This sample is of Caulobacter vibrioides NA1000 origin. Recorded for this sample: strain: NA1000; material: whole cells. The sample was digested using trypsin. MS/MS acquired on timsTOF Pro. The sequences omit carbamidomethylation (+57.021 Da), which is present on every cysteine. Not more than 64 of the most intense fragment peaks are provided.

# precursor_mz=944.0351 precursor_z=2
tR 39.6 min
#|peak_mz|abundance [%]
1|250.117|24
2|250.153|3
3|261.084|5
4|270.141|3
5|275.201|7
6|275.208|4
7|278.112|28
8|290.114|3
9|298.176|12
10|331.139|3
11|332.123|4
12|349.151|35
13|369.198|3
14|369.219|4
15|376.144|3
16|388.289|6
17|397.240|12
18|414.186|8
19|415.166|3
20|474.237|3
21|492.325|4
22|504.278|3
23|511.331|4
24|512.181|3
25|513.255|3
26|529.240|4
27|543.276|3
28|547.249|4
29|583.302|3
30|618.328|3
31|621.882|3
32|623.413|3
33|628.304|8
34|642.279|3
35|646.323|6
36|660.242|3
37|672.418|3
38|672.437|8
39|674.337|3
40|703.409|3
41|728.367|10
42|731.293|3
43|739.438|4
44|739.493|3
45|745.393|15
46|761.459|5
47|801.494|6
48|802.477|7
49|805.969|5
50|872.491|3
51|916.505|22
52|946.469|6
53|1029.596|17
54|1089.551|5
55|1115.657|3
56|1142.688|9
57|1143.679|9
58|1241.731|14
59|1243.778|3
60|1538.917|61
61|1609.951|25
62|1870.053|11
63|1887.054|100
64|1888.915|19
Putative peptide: NYAPTVVLLDEGNLIKK 0.99
Molecular formula: C86H143N21O26
Monoisotopic mass: 1886.0513 Da
Matched intensity: 72%
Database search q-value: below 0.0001
Source protein: Aspartate 1-decarboxylase (panD, B8GYS2)
Protein positions: 100-116
Neutral mass: 1886.056 Da
Order taken from the database: N1-Y2, P4-T5, G12-L14
Peak identities: 1887.054 prec | 1538.917 y14 | 349.151 b3 | 278.112 b2 | 1609.951 y15 | 250.117 a2 | 916.505 y8 | 1029.596 y9 | 745.393 b7 | 1241.731 y11 | 298.176 internal PTV | 728.367 b7-17 | 1142.688 y10 | 628.304 b6-18 | 672.437 y6 | 646.323 b6 | 388.289 y3 | 801.494 y7 | 261.084 b2-17 | 761.459 y14-17^2 | 547.249 b5 | 275.208 y2 | 332.123 b3-17 | 529.240 b5-18 | 623.413 internal PTVVLL | 618.328 a6 | 331.139 b3-18